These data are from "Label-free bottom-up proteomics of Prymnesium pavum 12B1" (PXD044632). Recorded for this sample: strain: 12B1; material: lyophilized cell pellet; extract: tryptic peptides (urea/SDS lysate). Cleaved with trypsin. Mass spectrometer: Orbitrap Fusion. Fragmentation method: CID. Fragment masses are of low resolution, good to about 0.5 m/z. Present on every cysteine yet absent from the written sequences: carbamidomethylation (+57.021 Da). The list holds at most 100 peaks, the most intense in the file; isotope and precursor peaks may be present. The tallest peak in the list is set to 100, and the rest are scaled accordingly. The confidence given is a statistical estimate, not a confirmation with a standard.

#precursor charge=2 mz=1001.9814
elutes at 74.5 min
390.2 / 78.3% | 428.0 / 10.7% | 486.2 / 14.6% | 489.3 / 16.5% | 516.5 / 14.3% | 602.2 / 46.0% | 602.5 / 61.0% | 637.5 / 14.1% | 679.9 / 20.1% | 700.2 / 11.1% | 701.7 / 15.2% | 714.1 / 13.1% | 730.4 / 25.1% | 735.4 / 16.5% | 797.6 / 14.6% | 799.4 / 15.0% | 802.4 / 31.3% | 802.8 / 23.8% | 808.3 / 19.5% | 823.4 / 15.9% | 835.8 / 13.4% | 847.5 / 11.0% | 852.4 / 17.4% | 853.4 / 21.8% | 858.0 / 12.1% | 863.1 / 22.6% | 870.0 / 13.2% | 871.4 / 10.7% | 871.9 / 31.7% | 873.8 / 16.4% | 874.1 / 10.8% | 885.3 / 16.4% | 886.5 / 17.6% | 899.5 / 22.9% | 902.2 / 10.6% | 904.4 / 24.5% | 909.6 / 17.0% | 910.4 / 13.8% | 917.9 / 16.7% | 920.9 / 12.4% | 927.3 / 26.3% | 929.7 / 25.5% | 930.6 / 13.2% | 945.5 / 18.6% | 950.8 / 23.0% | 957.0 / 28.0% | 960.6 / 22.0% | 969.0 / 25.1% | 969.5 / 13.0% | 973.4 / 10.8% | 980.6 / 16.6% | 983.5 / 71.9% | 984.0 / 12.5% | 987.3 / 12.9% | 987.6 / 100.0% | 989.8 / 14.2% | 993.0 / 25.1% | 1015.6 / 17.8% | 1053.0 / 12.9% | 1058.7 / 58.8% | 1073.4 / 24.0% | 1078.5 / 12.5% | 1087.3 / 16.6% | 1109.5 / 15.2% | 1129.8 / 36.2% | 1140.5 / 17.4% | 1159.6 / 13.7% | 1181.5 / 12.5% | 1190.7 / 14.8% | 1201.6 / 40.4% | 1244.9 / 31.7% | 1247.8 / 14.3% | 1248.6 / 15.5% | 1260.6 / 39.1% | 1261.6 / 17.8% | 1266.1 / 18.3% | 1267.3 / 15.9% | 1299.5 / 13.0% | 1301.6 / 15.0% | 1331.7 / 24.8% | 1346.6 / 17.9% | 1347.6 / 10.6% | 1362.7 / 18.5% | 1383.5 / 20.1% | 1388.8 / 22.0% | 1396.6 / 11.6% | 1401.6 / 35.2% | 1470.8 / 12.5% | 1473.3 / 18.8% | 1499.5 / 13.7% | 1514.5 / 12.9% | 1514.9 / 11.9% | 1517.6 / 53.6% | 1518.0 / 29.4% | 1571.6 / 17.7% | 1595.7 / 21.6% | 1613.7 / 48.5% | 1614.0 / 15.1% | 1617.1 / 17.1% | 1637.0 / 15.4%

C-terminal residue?
That is arginine (R).

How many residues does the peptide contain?
22 residues.

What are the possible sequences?
ADEAVEGSDAAGGATVLVTGGR, 99%

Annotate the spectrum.
390.2 (y4); 486.2 (b5); 489.3 (y5); 602.5 (y6); 802.4 (y8); 927.3 (b10-H2O); 945.5 (b10); 987.6 (y11); 993.0 (parent-H2O 2+); 1058.7 (y12); 1073.4 (b12); 1129.8 (y13); 1201.6 (b14); 1244.9 (y14); 1331.7 (y15); 1383.5 (b16-H2O); 1388.8 (y16); 1401.6 (b16); 1514.9 (b17); 1517.6 (y17); 1595.7 (b18-H2O); 1613.7 (b18)

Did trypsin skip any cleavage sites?
Missed sites: 0.